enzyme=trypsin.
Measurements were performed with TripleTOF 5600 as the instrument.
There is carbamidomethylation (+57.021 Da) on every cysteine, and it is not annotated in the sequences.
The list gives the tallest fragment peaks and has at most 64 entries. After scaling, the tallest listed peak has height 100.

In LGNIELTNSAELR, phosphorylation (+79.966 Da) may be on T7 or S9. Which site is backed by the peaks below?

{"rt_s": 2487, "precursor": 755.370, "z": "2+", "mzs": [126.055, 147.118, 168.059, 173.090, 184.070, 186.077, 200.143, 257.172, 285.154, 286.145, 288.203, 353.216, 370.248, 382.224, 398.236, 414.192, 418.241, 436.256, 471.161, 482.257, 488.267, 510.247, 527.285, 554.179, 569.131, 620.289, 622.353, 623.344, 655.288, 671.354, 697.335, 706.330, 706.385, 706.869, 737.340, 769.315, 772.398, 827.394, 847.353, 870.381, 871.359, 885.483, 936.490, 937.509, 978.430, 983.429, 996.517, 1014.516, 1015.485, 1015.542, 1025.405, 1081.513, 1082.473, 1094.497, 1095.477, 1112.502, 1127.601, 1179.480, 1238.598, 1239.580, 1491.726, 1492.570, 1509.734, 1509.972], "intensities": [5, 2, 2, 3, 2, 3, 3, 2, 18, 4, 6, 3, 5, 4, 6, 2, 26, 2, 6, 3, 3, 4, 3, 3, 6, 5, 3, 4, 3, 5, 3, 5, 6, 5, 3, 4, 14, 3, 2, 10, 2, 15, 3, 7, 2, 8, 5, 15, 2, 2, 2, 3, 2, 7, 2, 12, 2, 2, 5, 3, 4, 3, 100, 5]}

Site assignment: S9 (LGNIELTNS(+79.97)AELR). Modification at S9 explains y5 at 655.288 and y6 at 769.315; modification at T7 does not.

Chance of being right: 99%
Identified fragments: b3 = 285.154; y2 = 288.203; a4 = 370.248; b4 = 398.236; b5-17 = 510.247; b5 = 527.285; b6-18 = 622.353; b6-17 = 623.344; y5 = 655.288; y6-98 = 671.354; precursor-98^2 = 706.385; y6 = 769.315; y7-98 = 772.398; y7 = 870.381; y8-98 = 885.483; y9-98 = 1014.516; y9-18 = 1094.497; y9-17 = 1095.477; y9 = 1112.502; y10-98 = 1127.601; precursor = 1509.734